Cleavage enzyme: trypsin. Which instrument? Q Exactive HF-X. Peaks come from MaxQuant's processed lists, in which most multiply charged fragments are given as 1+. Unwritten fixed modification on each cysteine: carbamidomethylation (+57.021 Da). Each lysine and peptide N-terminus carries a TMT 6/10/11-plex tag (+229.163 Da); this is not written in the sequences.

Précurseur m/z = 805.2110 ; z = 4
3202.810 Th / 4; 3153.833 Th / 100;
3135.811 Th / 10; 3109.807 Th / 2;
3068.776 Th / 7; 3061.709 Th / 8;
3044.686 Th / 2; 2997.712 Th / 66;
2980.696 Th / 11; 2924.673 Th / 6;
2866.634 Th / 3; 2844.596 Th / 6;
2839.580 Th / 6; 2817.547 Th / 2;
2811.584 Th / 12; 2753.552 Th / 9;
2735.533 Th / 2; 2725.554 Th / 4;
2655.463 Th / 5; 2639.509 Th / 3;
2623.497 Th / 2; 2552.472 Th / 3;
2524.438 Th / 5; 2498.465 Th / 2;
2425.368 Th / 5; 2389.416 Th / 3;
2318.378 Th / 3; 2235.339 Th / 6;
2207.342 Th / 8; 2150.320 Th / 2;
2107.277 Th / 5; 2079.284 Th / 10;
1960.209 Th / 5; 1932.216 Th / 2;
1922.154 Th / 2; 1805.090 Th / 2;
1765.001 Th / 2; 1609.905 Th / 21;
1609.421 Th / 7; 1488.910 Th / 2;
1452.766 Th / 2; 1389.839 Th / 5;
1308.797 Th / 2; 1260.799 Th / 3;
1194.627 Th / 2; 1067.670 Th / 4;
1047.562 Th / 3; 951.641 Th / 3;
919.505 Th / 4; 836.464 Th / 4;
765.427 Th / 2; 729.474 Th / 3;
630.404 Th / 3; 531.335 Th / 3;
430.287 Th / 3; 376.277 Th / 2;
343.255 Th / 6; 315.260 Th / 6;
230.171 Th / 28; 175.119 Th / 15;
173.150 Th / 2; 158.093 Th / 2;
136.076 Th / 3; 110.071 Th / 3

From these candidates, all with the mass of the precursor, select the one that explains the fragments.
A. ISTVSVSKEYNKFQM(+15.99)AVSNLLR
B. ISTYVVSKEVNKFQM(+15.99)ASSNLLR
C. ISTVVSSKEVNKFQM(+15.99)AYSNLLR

C, which is ISTVVSSKEVNKFQM(+15.99)AYSNLLR. Number of matched b and y ions: 11 for A, 7 for B and 15 for C.

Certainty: secure
Labelled peaks: 136.076 is imm. Y, 158.093 is y1-NH3, 175.119 is y1, 230.171 is cleaved tag, 315.260 is a1, 343.255 is b1, 430.287 is b2, 531.335 is b3, 630.404 is b4, 729.474 is b5, 765.427 is y6, 836.464 is y7, 919.505 is y8-CH4SO, 1047.562 is y9-CH4SO, 1194.627 is y10-CH4SO, 1260.799 is b8, 1389.839 is b9, 1488.910 is b10, 1609.421 is p(2+), 1765.001 is y13-CH4SO, 1932.216 is a12, 1960.209 is b12, 2079.284 is a13, 2107.277 is b13, 2207.342 is a14, 2235.339 is b14, 2318.378 is b15-CH4SO, 2389.416 is b16-CH4SO, 2425.368 is y17-CH4SO, 2524.438 is y18-CH4SO, 2552.472 is b17-CH4SO, 2623.497 is y19-CH4SO, 2639.509 is b18-CH4SO, 2753.552 is b19-CH4SO, 2811.584 is y21-CH4SO, 2817.547 is b19, 2866.634 is b20-CH4SO